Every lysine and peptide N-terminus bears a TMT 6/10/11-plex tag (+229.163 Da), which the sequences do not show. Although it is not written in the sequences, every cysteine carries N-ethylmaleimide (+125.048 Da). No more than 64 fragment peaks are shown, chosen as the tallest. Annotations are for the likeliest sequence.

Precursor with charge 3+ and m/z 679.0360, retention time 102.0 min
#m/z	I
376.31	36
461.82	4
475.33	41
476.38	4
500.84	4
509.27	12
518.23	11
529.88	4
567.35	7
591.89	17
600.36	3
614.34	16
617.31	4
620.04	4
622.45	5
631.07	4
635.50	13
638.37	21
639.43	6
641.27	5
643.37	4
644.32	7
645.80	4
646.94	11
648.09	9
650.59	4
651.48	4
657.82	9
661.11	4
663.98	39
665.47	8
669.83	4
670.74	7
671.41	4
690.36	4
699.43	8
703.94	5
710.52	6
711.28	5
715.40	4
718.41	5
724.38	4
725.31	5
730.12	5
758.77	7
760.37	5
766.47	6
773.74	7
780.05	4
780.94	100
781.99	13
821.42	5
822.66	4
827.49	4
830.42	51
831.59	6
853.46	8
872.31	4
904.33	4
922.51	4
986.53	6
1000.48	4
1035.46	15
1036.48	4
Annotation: y1 +K at 376.31, y2 +V at 475.33, y3 +Y at 638.37, y4 +Q at 766.47, y5 +S at 853.46, y6 +F at 1000.48, y6++ at 500.84, b5 at 821.42, b6 +T at 922.51, b7 +I at 1035.46, b7++ at 518.23, b8++ +F at 591.89, b9++ +S at 635.50, b11++ +QY at 780.94, b12++ +V at 830.42, b7-H2O++ at 509.27, y2 iso1 at 476.38, y3 iso1 at 639.43, b7 iso1 at 1036.48
Shortlist:
  DEAFETIFSQYVK	confident
Monoisotopic mass: 2034.0716 Da
Mass error: +7.2 ppm
Share of listed intensity explained: 56%
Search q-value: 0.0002
Neutral mass: 2034.086 Da

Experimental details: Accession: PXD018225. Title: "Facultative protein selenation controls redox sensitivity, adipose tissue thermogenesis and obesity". Origin (species): Mus musculus. Proteolytic enzyme: trypsin. Run on LTQ Orbitrap Velos, fragmented with CID. Expect fragment mass errors of up to 0.5 m/z.